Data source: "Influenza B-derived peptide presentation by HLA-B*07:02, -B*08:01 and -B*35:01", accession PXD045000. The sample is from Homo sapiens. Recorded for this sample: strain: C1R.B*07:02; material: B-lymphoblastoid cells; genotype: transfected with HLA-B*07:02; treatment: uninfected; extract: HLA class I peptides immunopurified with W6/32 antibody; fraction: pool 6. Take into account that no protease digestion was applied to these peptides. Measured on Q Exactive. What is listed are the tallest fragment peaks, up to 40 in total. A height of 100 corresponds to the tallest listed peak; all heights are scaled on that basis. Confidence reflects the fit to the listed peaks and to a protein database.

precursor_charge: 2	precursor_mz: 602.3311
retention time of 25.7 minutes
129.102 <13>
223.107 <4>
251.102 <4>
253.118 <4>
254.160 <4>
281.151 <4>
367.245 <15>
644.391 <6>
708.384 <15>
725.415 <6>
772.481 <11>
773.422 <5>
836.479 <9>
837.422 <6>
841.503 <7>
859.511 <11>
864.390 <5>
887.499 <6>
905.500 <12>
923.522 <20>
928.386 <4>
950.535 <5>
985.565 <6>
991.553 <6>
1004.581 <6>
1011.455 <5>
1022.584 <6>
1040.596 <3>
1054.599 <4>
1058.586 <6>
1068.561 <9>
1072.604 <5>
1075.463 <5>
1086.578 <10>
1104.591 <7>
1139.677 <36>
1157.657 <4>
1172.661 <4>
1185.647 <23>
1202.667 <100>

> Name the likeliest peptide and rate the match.
RPLPPM(ox)KSYV
Confidence: very strong
Runners-up: none in contention

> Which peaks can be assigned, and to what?
b2+ (254.160), y2+ (281.151), b3+ (367.245), b6-CH4SO+ (644.391), b6+ (708.384), b7-CH4SO+ (772.481), y7-CH4SO+ (773.422), b7+ (836.479), y7+ (837.422), b8-CH4SO+ (859.511), b8-H2O+ (905.500), b8+ (923.522), b9-CH4SO+ (1022.584), a9+ (1058.586), b9-H2O+ (1068.561), b9+ (1086.578)

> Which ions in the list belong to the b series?
b2, b3, b6, b7, b8 and b9.

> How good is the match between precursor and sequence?
The theoretical m/z is 602.3314, which gives an error of -0.4 ppm.